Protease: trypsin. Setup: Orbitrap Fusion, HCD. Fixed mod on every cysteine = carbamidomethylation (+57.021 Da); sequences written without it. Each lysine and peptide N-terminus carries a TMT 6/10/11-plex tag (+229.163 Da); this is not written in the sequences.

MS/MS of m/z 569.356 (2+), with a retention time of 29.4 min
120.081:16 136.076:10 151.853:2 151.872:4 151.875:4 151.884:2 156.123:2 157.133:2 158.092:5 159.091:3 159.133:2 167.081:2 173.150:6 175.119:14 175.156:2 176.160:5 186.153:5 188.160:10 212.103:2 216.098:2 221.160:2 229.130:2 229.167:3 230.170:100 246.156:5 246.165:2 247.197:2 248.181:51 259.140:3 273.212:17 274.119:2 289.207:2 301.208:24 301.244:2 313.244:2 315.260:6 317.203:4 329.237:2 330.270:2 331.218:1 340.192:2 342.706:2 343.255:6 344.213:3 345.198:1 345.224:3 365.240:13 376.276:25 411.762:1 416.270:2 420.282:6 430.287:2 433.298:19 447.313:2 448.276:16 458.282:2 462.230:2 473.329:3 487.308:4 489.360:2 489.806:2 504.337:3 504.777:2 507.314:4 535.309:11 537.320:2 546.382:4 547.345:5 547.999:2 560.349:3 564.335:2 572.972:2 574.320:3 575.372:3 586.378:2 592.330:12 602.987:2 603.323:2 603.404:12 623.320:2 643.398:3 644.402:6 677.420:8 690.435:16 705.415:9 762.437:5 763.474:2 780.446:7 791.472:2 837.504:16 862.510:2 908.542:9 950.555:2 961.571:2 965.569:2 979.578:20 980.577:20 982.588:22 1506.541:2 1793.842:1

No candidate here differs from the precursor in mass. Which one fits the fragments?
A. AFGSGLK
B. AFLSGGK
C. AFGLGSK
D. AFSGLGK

AFSGLGK, candidate D.

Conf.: very high, 99%
Interpreted peaks: 120.081 -> Imm-F; 230.170 -> cleaved tag; 273.212 -> a1; 301.208 -> b1; 376.276 -> y1; 416.270 -> y2-NH3; 420.282 -> a2; 433.298 -> y2; 448.276 -> b2; 507.314 -> a3; 535.309 -> b3; 546.382 -> y3; 560.349 -> p-H2O^2+; 564.335 -> a4; 574.320 -> b4-H2O; 586.378 -> y4-NH3; 592.330 -> b4; 603.404 -> y4; 677.420 -> a5; 690.435 -> y5; 705.415 -> b5; 762.437 -> b6; 837.504 -> y6